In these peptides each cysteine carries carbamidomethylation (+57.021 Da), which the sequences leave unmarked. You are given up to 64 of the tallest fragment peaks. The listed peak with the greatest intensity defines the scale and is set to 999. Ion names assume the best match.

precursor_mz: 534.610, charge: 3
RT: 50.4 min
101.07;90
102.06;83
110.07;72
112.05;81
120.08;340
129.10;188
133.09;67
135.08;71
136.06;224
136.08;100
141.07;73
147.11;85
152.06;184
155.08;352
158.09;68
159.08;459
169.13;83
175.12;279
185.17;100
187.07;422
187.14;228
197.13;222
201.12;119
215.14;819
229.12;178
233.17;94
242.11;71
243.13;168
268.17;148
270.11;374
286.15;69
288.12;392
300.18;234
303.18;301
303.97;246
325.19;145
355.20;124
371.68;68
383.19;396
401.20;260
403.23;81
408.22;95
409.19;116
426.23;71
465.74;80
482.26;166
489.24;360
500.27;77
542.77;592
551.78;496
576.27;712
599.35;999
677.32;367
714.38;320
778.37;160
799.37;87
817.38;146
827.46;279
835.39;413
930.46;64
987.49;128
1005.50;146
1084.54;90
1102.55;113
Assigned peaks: y_1 = 175.12, y_2 = 303.18, y_4 = 489.24, y_5 = 576.27, y_6 = 677.32, y_7 = 778.37, y_8 = 835.39, y_10 = 1005.50, y_11 = 1102.55, y_11^2+ = 551.78, b_2 = 187.07, b_3 = 288.12, b_4 = 401.20, b_5 = 500.27, y_1-17 = 158.09, y_2-17 = 286.15, y_8-18 = 817.38, y_8-18^2+ = 409.19, y_9-18 = 930.46, y_9-18^2+ = 465.74, y_10-18 = 987.49, y_11-18 = 1084.54, y_11-18^2+ = 542.77, b_3-18 = 270.11, b_4-18 = 383.19, b_5-18 = 482.26, a_2 = 159.08, internal-PG = 155.08, internal-VP-28 = 169.13, internal-TL-28 = 187.14, internal-VP = 197.13, internal-TL = 215.14, internal-PGL = 268.17, internal-PGLG = 325.19, internal-PGLGT = 426.23, Q immonium = 101.07, E immonium = 102.06
Best hit: DATLVPGLGTTSGEQR (prob. 99%)
PTMs: none
Formula: C66H112N20O26
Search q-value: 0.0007
From protein: non-specific serine/threonine protein kinase (Lmtk3, A0A3B2WCD2)
Species: Mus musculus

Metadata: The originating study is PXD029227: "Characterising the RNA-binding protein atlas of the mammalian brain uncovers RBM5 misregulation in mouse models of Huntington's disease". The sample was obtained from Mus musculus. Recorded for this sample: material: brain hemisphere dissociated cells; genotype: wild type (R6/2 littermate); treatment: UV cross-linked (254 nm); extract: oligo(dT) pull-down of RNA-bound peptides; method: Q Exactive HF, C18 nanoLC, DDA. The digestion used trypsin. Method used for fragmentation: HCD.